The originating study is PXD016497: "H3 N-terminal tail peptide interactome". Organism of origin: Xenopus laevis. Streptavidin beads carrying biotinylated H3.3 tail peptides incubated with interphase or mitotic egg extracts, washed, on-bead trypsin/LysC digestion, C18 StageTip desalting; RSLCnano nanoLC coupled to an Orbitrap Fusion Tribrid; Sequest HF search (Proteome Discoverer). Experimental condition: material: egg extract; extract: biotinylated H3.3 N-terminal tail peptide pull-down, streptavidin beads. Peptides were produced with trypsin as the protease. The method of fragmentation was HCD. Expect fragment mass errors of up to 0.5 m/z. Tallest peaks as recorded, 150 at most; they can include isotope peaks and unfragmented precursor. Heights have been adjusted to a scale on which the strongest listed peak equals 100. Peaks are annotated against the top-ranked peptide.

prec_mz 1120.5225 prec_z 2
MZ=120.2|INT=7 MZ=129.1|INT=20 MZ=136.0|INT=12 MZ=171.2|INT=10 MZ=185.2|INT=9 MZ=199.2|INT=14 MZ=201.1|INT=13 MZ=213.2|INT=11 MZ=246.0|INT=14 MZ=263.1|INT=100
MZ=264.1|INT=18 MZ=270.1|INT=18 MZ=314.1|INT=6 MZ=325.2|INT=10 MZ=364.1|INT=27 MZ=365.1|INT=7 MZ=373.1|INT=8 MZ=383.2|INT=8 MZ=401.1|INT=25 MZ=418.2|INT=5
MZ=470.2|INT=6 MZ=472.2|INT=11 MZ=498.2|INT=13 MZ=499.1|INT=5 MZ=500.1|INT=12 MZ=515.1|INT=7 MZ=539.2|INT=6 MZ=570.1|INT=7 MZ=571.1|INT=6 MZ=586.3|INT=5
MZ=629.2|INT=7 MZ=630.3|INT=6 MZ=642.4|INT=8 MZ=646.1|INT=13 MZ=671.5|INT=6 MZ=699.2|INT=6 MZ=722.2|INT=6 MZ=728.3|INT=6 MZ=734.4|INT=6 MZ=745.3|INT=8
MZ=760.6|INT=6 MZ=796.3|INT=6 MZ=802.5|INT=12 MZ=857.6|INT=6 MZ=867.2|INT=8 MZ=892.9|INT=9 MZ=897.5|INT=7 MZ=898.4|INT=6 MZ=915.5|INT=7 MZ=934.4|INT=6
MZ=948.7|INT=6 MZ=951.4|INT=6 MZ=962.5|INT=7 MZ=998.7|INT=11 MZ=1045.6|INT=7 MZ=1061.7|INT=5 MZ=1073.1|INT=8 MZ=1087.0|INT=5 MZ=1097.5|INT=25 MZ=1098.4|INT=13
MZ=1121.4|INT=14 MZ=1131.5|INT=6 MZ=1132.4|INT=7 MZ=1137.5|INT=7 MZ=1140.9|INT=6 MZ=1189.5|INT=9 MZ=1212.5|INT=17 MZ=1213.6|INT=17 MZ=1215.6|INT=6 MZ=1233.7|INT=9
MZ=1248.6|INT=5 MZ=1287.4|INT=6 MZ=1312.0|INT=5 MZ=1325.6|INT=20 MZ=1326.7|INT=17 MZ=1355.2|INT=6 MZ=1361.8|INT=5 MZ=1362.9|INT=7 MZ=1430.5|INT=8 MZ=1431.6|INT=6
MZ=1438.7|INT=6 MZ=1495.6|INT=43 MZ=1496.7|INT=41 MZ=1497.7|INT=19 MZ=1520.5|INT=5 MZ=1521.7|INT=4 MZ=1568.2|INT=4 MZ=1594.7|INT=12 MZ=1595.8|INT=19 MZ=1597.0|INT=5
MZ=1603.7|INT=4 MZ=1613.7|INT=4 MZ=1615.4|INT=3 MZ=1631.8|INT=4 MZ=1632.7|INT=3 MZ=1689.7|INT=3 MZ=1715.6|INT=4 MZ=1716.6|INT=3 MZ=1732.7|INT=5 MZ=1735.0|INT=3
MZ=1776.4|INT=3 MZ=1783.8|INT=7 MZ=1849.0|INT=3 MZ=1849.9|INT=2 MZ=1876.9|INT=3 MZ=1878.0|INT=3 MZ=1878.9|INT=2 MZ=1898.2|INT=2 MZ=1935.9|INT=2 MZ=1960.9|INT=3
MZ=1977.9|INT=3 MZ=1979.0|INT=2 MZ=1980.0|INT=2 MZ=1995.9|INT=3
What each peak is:
  263.1 y2
  364.1 y3
  934.4 y8
  1097.5 y9
  1212.5 y10
  1325.6 y11
  1438.7 y12
  1495.6 y13
  1594.7 y14
  246.0 b2
  515.1 b5
  646.1 b6
  745.3 b7
  1876.9 b17
  325.2 b3-H2O
  498.2 b5-NH3
  629.2 b6-NH3
  728.3 b7-NH3
  1689.7 b15-NH3
  1960.9 b18-NH3
  136.0 imm. Y
  365.1 y3 M+1
  499.1 b5-NH3 M+1
  1098.4 y9 M+1
  1326.7 y11 M+1
  1496.7 y13 M+1
  1878.0 b17 M+1
Likeliest peptide: MNPDGMVGLLDYREDGITPF
How sure: very strong
PTMs: none | Matched intensity: 41% | Cleavages seen: 11 of 19 | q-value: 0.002 | Cleavage: one end was not made by the enzyme | Stretches of unproven order: M1-N2, P3-G5, R13-I17, P19-F20